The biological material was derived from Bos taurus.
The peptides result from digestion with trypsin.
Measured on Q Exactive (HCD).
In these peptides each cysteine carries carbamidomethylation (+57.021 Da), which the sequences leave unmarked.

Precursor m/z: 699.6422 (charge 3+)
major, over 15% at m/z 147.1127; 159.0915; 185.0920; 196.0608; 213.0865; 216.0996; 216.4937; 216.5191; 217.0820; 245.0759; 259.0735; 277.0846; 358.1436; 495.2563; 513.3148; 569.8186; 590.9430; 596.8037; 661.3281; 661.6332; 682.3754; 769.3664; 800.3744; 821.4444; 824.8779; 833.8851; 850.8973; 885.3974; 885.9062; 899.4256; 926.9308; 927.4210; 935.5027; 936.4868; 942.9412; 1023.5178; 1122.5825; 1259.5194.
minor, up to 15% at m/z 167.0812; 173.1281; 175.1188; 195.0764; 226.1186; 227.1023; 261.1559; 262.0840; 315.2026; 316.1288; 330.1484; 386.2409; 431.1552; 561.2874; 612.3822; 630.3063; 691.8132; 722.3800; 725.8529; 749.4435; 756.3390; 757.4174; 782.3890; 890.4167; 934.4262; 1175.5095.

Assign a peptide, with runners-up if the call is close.
DEWESEEAADGEHVPLAGR
Confidence in the match: confident

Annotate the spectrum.
- 159.09: imm(W)
- 513.31: y5
- 769.37: y15²⁺
- 217.08: a2
- 833.89: y16²⁺
- 245.08: b2
- 661.33: y13²⁺
- 926.93: y17²⁺
- 596.80: y12²⁺
- 935.50: y9
- 824.88: y16-H2O²⁺
- 725.85: y14²⁺
- 175.12: y1
- 561.29: y11²⁺
- 431.16: b3
- 612.38: y6
- 749.44: y7

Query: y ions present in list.
y1, y5, y6, y7, y9, y11, y12, y13, y14, y15, y16 and y17.

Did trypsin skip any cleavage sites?
None.